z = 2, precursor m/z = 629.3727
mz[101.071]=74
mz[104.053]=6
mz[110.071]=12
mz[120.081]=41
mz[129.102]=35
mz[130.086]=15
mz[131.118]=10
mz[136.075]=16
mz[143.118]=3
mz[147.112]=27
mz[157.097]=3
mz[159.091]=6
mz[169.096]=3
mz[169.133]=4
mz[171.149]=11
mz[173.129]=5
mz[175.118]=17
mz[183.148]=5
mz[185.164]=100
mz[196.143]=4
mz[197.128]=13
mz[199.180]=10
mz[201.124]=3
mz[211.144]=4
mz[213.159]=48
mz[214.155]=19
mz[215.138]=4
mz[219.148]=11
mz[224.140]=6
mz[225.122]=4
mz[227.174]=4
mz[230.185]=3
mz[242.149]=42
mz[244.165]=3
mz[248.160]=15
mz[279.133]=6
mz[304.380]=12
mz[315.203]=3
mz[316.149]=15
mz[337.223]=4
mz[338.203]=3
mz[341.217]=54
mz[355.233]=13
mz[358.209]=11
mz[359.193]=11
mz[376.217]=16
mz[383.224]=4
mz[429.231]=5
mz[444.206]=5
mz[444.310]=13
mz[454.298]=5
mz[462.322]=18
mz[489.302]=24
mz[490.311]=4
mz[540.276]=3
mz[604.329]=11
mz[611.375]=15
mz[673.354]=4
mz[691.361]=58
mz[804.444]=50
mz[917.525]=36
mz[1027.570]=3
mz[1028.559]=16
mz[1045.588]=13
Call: VLQLISDLQTK, 99%
PTMs: none | Mass error: -2.5 ppm | Matched intensity: 73% | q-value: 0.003 | Protein: Uncharacterized protein (PCOR1329_LOCUS30083, A0ABN9SJD3) | Location: 26-36 | Precursor neutral mass: 1256.731 Da
Peaks accounted for:
a2 185.164
Imm-Q 101.071
y6 691.361
b3 341.217
y7 804.444
b2 213.159
internal LQ 242.149
y8 917.525
y1-H2O 129.102
y1 147.112
y4 489.302
internal LQ-CO 214.155
y9-NH3 1028.559
y3 376.217
internal ISD 316.149
y2 248.160
y1-NH3 130.086
internal LQL 355.233
y9 1045.588
y5 604.329
y3-NH3 359.193
y3-H2O 358.209
internal LI-CO 199.180
internal IS-CO 173.129
internal SDLQ 444.206
internal LISD 429.231
b4 454.298
y6-H2O 673.354
internal LI 227.174
y9-H2O 1027.570
internal IS 201.124

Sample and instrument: The sample material stems from Prorocentrum donghaiense. Experimental condition: material: cells (field phytoplankton); setting: coastal sea, dinoflagellate bloom area; extract: tryptic peptides, high-pH reversed-phase fraction. Enzymatic digestion was performed using trypsin. Instrument used: Q Exactive HF. Fragmentation used: HCD.